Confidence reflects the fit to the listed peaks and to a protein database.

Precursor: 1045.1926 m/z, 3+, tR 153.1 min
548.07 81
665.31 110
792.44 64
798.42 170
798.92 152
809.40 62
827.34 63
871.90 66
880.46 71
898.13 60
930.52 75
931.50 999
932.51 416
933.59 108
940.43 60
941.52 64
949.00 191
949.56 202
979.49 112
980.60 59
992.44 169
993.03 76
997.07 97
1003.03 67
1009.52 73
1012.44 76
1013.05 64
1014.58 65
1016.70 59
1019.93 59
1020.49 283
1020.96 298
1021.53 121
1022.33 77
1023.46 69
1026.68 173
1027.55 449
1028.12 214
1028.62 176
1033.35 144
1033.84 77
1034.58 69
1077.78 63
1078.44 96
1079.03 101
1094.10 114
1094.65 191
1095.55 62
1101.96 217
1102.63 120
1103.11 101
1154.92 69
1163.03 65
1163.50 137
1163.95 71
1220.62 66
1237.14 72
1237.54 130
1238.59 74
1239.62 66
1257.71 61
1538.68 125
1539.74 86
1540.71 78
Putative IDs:
1. VGNVEYFGLGNSPGFPLQYYPYYGK[iTRAQ8plex]	good, 90%
Elemental formula: C144[13C]7H209N32[15N]O40
Monoisotopic mass: 3132.5540 Da
Precursor error: +0.6 ppm
Share of listed intensity explained: 46%
Source protein: Sodium/potassium-transporting ATPase subunit beta-1 (ATP1B1, P05026)
Protein positions: 224-248
Taxon: Homo sapiens
Observed mass: 3132.556 Da
Residues the ladder does not order: V1-F7, G8-L9, G10-N11, P13-G14, P16-Q18, P21-K25
Peaks accounted for: [(548.07, "y6^2+"), (798.42, "y10^2+"), (809.40, "b7"), (871.90, "y11^2+"), (931.50, "y5"), (932.51, "y5 iso1"), (949.00, "y13^2+"), (979.49, "b9"), (980.60, "b9 iso1"), (992.44, "y14^2+"), (1020.96, "b19^2+"), (1078.44, "y16^2+"), (1094.65, "y6"), (1095.55, "y6 iso1"), (1101.96, "b20^2+"), (1163.50, "y18^2+"), (1237.54, "b12"), (1238.59, "b12 iso1"), (1257.71, "y7"), (1538.68, "b15"), (1539.74, "b15 iso1")]

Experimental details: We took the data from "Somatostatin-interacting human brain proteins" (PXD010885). The specimen is from Homo sapiens. Sample conditions: material: brain frontal lobe extract; clinical group: non-dementia postmortem; extract: streptavidin affinity capture eluate with biotinylated somatostatin peptide baits; mixed baits: SST28, SST14, SST14Δ7–10 control. Proteolysis was carried out with trypsin. The mass spectrometer used was Orbitrap Fusion ETD, with CID as the fragmentation method. Expect fragment mass errors of up to 0.5 m/z.